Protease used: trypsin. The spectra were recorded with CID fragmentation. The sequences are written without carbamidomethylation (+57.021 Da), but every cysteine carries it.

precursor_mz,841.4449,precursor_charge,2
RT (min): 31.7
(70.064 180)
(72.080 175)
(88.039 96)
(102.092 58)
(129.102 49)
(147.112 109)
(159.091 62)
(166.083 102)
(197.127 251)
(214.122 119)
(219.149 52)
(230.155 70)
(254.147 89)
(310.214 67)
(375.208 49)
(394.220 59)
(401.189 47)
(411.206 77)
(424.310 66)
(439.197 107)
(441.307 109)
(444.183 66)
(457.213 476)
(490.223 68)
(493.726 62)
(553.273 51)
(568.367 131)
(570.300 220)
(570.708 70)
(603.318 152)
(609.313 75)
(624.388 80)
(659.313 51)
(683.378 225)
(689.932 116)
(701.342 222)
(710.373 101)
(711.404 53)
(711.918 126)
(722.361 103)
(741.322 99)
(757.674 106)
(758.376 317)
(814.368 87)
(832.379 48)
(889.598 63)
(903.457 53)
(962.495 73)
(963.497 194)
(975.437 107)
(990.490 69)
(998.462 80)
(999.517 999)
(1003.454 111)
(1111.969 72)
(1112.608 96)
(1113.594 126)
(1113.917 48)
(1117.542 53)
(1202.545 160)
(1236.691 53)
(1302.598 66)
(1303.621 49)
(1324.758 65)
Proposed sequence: [+27.9949]-MTPVLLPEAVPDIMK 85%
Mods: formylation on the N-terminus; Calculated mass: 1680.8831 Da; Mass error: -4.6 ppm; Explained intensity: 41%; Bonds covered: 7 of 14; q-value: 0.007; Order not shown by the fragments: M1-T2, P7-V10, P11-M14
Identified fragments: Imm-P at 70.064, Imm-V at 72.080, Imm-D at 88.039, y1-H2O at 129.102, y1 at 147.112, internal-PVL at 310.214, b4-H2O at 439.197, b4 at 457.213, b5 at 570.300, y5 at 603.318, b6 at 683.378, y13++ at 711.404, b9-H2O at 962.495, y9 at 999.517, y10 at 1112.608, y12 at 1324.758